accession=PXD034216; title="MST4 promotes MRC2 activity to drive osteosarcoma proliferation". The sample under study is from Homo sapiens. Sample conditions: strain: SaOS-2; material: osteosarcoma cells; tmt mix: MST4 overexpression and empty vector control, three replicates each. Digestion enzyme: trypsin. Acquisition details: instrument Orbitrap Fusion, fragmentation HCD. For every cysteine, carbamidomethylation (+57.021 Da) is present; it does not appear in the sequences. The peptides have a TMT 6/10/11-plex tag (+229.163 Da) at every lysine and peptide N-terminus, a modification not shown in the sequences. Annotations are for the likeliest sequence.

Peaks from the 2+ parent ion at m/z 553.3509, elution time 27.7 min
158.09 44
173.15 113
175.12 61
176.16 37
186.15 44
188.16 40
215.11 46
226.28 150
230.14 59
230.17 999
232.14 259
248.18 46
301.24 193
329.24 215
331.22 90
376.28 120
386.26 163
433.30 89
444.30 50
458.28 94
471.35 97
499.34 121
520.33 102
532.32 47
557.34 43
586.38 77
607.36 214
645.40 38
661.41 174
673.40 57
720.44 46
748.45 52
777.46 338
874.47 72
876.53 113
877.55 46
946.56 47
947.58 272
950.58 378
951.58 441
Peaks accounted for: 376.28 y1, 433.30 y2, 520.33 y3, 607.36 y4, 720.44 y5, 777.46 y6, 329.24 b1, 386.26 b2, 499.34 b3, 586.38 b4, 673.40 b5, 301.24 a1, 471.35 a3, 230.17 tag ion
Top candidate: VGISSGK
Estimated confidence: 99%
Could also be: none in contention
Molecular formula: C43[13C]8H90N10[15N]2O14
Monoisotopic mass: 1104.6909 Da
Precursor error: -3.3 ppm
Intensity explained: 50%
Bond coverage: 6 of 6
Residues the ladder does not order: none